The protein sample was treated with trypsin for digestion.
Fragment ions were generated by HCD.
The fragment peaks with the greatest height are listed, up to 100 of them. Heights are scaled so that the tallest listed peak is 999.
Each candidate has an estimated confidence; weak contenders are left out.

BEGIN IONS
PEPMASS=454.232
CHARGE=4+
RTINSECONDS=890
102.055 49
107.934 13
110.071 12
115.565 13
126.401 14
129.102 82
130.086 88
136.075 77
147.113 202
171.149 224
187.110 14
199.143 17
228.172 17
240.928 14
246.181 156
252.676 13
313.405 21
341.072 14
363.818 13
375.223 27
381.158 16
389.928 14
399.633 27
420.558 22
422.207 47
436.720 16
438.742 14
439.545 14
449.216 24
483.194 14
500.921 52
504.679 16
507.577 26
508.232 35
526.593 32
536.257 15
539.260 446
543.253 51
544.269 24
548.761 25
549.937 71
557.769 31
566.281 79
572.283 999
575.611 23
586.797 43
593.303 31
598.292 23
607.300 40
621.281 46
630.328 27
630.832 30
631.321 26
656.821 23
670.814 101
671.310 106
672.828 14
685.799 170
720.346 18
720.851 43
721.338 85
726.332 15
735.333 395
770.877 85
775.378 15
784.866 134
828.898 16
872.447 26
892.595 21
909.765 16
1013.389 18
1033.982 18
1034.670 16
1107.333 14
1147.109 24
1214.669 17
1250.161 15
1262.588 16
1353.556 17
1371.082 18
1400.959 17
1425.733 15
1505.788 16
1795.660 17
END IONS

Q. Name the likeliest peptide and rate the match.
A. VVDRGN(deam)GSRPSSPEEVK (confidence 0.99)

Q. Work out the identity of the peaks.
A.
- 102.055: imm E
- 129.102: y1-H2O
- 130.086: y1-NH3
- 147.113: y1
- 171.149: a2
- 199.143: b2
- 228.172: y2-H2O
- 246.181: y2
- 375.223: y3
- 436.720: y8 2+
- 500.921: y14 3+
- 539.260: y15 3+
- 572.283: y16 3+
- 586.797: y11 2+
- 598.292: b12-H2O 2+
- 607.300: b12 2+
- 672.828: y13 2+
- 720.346: b14 2+
- 775.378: y7
- 784.866: b15 2+
- 872.447: y8

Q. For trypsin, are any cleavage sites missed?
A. It contains 1, located after R4.

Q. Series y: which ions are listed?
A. y1, y2, y3, y7, y8, y11, y13, y14, y15 and y16.